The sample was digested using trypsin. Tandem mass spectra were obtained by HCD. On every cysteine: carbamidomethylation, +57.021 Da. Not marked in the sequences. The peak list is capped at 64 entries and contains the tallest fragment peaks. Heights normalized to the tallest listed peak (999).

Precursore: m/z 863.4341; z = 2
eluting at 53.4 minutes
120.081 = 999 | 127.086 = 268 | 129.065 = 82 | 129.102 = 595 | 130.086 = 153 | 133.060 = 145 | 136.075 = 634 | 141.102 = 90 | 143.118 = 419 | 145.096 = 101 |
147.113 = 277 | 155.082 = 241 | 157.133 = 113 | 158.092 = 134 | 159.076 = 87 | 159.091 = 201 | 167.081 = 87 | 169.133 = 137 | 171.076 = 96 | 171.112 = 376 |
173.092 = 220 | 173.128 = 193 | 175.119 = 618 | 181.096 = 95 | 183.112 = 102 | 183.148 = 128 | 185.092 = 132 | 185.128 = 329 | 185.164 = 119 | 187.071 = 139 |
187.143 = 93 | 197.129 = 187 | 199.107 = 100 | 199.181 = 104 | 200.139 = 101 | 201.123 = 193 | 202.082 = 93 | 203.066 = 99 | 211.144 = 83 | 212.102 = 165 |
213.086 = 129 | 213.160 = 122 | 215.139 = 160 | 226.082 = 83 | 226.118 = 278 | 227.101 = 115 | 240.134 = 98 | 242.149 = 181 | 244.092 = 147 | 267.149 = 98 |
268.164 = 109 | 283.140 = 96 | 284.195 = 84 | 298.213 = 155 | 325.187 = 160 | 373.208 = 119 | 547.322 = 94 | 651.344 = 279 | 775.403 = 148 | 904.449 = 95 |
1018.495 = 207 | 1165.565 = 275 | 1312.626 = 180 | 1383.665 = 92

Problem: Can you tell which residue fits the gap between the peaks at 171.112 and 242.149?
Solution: gap=71.037; residue=alanine (A); residue mass=71.037

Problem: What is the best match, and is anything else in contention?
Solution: {"GLATAFFNENNTSLAR": 0.99}

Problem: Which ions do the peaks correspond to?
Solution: [(175.12, "y1"), (547.32, "y5"), (775.40, "y7"), (904.45, "y8"), (1018.50, "y9"), (1165.57, "y10"), (1312.63, "y11"), (1383.67, "y12"), (171.11, "b2"), (242.15, "b3"), (158.09, "y1-NH3"), (325.19, "b4-H2O"), (143.12, "a2"), (373.21, "int. TSLA"), (120.08, "F immonium")]

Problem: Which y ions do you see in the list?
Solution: y1, y5, y7, y8, y9, y10, y11 and y12.

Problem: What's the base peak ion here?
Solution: Identity of m/z 120.081: F immonium - the immonium ion of phenylalanine.